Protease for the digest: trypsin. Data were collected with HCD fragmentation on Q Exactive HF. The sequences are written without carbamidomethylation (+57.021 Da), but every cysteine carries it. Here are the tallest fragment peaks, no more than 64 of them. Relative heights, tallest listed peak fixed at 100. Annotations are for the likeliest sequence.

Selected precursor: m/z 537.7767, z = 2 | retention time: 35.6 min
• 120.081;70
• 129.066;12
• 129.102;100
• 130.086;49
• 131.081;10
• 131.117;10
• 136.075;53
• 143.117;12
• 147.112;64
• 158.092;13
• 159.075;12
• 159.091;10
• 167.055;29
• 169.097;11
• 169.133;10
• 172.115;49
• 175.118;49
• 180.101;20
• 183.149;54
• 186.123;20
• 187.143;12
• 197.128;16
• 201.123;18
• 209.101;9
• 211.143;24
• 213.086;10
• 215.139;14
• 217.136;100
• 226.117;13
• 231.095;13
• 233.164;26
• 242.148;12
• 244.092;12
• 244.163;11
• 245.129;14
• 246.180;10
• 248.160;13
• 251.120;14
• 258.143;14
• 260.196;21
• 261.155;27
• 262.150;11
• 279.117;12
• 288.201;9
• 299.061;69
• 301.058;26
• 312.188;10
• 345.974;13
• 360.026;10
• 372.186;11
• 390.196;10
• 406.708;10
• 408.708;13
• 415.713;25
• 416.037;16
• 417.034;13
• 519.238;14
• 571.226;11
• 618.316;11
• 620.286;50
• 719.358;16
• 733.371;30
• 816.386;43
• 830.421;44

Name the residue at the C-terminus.
Lysine, written K.

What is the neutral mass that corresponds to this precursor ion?
It comes to 1073.539 Da, via (m/z − 1.00728) × 2.

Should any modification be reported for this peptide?
No, none.

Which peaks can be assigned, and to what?
129.102 (y1-H2O) | 130.086 (y1-NH3) | 147.112 (y1) | 217.136 (a2) | 245.129 (b2) | 251.120 (y4-H2O²⁺) | 261.155 (y2) | 312.188 (int PLT) | 372.186 (y3-H2O) | 390.196 (y3) | 406.708 (y7-H2O²⁺) | 415.713 (y7²⁺) | 519.238 (y4) | 620.286 (y5) | 733.371 (y6) | 830.421 (y7)

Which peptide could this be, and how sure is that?
MLPLTEENK (99%)

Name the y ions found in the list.
y1, y2, y3, y4, y5, y6 and y7.